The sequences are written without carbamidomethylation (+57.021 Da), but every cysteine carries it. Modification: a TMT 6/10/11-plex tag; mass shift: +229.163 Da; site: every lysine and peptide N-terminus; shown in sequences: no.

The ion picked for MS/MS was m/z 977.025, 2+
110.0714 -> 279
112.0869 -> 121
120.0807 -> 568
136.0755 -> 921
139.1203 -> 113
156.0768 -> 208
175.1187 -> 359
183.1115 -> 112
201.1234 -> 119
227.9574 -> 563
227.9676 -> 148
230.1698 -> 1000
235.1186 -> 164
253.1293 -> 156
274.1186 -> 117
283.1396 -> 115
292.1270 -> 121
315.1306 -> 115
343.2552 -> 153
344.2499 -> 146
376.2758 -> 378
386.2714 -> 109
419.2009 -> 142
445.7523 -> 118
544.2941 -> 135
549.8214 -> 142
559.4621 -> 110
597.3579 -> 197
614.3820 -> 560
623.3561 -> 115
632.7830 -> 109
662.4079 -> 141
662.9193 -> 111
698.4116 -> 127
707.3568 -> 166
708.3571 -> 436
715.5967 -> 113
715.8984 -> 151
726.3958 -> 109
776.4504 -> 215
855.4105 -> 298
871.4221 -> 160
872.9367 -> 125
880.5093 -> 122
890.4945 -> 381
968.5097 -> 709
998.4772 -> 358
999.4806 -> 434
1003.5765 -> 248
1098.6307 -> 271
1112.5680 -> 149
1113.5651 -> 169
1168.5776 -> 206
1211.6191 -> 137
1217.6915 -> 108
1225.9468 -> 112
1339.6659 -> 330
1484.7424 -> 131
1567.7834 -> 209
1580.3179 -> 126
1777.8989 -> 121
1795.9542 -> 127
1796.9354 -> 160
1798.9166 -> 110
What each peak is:
175.1187	y1+
855.4105	y7+
1339.6659	y11+
1567.7834	y13+
386.2714	b1+
614.3820	b3+
1098.6307	b7+
549.8214	b7++
623.3561	b8++
715.8984	b10++
419.2009	y3-NH3+
597.3579	b3-NH3+
726.3958	b4-NH3+
968.5097	precursor-NH3++
112.0869	immonium R-NH3
120.0807	immonium F
230.1698	intact tag
Interpretation: RLDEILEFANSNFR
Est. probability: 90%
Other candidates: -
Elemental formula: C84[13C]4H138N23[15N]O26 | Bonds covered: 6 of 13 | Stretches of unproven order: L2-D3, E4-E7, A9-N10, S11-F13

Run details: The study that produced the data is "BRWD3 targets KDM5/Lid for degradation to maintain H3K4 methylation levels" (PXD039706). Organism: Drosophila melanogaster. The sample: material: embryos; time: 18-24 h after egg laying; extract: anti-HA immunoprecipitation; mixed conditions: BRWD3-HA IP and Oregon-R control IP, 3 replicates each. The digest was prepared with trypsin. Instrument = Orbitrap Fusion; fragmentation = HCD.